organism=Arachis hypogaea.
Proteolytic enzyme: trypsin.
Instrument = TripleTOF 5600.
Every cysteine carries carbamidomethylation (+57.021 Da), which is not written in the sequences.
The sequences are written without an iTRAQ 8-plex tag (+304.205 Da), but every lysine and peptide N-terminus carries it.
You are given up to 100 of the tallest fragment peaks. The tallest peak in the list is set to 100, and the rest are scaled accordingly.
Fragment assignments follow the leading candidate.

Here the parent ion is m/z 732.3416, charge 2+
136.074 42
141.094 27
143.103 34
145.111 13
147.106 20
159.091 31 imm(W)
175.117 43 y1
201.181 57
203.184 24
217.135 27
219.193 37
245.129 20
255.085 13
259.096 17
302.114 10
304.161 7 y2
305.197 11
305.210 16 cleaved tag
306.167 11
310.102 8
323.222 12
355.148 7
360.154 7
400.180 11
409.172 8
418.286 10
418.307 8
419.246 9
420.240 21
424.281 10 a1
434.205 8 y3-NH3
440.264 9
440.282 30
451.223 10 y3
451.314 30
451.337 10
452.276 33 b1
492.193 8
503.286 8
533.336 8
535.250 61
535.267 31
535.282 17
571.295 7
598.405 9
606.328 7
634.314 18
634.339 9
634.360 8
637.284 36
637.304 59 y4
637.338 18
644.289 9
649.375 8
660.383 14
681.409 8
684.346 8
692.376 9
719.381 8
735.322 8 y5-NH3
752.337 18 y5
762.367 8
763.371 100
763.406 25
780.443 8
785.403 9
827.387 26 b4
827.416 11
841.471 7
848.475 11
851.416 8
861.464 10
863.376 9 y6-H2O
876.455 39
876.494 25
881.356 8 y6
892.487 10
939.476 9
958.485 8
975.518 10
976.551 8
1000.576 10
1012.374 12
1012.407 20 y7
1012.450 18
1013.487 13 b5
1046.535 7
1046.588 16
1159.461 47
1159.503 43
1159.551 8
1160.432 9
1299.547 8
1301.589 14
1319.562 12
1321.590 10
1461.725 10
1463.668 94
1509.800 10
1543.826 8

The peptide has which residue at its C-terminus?
R, that is, arginine.

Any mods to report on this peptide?
No reportable modification.

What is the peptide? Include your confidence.
FMEDWFER
Estimated confidence: secure

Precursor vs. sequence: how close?
The m/z should be 732.3502 in theory, so the error is -11.7 ppm.

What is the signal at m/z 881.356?
The peak at m/z 881.356 belongs to y6, i.e. the last 6 residues (EDWFER), charge 1+.